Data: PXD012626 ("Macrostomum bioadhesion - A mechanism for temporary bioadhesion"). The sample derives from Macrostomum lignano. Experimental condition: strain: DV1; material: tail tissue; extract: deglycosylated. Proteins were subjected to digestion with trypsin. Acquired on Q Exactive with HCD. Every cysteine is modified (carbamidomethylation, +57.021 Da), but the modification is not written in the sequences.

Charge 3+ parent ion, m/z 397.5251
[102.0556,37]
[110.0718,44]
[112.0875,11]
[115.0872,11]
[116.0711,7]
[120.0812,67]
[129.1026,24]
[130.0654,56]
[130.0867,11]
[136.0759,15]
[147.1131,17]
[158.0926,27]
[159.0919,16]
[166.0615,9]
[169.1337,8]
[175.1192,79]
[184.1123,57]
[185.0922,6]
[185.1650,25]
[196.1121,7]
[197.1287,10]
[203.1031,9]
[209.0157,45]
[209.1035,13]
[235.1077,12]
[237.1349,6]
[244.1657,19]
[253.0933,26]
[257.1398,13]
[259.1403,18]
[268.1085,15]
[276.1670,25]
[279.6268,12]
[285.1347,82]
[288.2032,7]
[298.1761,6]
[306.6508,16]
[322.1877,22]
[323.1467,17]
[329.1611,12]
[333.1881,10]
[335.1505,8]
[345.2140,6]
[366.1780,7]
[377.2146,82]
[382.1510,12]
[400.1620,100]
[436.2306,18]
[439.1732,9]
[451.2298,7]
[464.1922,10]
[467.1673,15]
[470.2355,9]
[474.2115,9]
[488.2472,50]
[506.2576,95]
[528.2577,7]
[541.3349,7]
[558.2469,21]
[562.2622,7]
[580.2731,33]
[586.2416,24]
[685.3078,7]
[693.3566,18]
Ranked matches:
1. FHDWVETTR, probability 99%
Modifications: none; Calculated mass: 1189.5516 Da; Mass error: +1.6 ppm; Explained intensity: 58%; Backbone bonds with an ion: 7 of 8; Neutral mass: 1189.553 Da; Order not shown by the fragments: F1-H2
Peak labels: 102.06: imm E, 110.07: imm H, 112.09: imm R-17, 120.08: imm F, 158.09: y1-17, 159.09: imm W, 175.12: y1, 185.09: internal TT-18, 203.10: internal TT, 253.09: internal HD, 257.14: a2, 259.14: y2-17, 276.17: y2, 285.13: b2, 377.21: y3, 382.15: b3-18, 400.16: b3, 439.17: internal HDW, 488.25: y4-18, 506.26: y4, 558.25: a4, 586.24: b4, 685.31: b5